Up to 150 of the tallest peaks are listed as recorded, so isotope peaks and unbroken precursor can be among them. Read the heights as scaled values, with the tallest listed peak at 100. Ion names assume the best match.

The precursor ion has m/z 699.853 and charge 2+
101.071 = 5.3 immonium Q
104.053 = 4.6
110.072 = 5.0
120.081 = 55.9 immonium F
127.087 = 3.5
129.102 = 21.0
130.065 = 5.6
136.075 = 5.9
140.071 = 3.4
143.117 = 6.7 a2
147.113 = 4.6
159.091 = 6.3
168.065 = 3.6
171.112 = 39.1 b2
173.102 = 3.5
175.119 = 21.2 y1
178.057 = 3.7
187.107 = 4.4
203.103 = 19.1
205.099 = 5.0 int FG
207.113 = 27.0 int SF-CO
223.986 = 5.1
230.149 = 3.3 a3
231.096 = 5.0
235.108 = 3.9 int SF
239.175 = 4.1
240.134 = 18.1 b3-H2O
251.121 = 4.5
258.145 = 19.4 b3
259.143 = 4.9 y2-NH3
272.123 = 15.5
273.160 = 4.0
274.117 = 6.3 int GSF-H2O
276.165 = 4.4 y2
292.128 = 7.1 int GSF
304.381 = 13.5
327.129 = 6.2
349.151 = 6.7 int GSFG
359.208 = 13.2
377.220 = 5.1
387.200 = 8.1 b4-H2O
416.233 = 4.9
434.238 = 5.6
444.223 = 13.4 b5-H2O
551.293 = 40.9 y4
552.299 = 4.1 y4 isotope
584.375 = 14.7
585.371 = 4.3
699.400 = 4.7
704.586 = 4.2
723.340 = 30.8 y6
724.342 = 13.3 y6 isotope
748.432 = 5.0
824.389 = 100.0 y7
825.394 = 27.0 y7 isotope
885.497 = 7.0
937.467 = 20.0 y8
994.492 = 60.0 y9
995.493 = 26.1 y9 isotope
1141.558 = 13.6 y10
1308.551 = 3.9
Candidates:
- LGSFGITGDFQTR, probability 0.99
Modifications: none
Molecular formula: C62H95N17O20
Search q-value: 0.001
Protein: ABC transporter domain-containing protein (PCOR1329_LOCUS23329, A0ABN9RUZ8)
Location: 459-471
Measured neutral mass: 1397.691 Da

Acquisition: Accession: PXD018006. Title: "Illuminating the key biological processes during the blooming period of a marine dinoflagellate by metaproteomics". This one is from Prorocentrum donghaiense. Recorded for this sample: material: cells (field phytoplankton); setting: coastal sea, dinoflagellate bloom area; extract: tryptic peptides, high-pH reversed-phase fraction. Digestion: trypsin. Note that the data were acquired on Q Exactive HF with HCD fragmentation.